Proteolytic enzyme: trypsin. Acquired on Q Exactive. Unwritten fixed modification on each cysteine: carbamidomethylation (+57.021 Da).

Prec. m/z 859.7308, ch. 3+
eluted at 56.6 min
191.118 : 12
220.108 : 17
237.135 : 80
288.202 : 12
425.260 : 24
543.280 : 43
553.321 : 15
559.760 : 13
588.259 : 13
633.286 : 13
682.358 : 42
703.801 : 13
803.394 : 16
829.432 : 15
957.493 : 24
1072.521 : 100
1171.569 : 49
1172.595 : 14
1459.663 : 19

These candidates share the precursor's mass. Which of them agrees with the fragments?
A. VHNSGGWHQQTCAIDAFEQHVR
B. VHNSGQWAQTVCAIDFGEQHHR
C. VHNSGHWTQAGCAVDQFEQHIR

Answer: C

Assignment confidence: very high
Fragment annotation: 237.135 b2+, 288.202 y2+, 425.260 y3+, 553.321 y4+, 559.760 b10++, 588.259 b11++, 682.358 y5+, 703.801 b13++, 829.432 y6+, 957.493 y7+, 1072.521 y8+, 1171.569 y9+, 1459.663 y12+